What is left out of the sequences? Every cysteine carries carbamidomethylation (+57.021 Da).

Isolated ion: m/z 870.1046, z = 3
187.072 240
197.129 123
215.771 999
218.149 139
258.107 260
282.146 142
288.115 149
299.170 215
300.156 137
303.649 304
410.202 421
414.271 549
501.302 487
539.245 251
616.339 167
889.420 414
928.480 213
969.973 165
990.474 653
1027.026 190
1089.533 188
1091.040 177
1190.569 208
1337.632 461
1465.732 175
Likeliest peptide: EGLQEIGETSVKFTVTSDADSPVAK, 0.99
Modifications: none
Formula: C112H182N28O43
Precursor error: +0.2 ppm
Explained intensity: 77%
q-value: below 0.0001
Protein match: Peptide ABC transporter substrate-binding protein (IGS65_006550, A0AAX1K1D8)
Protein's organism: Streptococcus mutans
Peak assignments: y10 (990.474); y4 (414.271); y5 (501.302); y13 (1337.632); b4-18 (410.202); y9 (889.420); int. QE (258.107); b5-18 (539.245); b2 (187.072); int. GLQ (299.170); y12 (1190.569); y11 (1089.533); y21(2+) (1091.040); y14 (1465.732); y6 (616.339); y19(2+) (969.973); int. GET (288.115); b3-18 (282.146); y2 (218.149); b3 (300.156); int. PV (197.129)

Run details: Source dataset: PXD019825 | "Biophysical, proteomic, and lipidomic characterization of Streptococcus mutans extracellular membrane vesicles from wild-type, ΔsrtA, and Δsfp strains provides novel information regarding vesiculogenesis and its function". The sample under study is from Streptococcus mutans serotype C. Experimental condition: material: cytoplasmic membrane; medium: Terleckyj defined medium; genotype: srtA deletion. The sample was digested using trypsin. Instrument for these spectra: Q Exactive HF.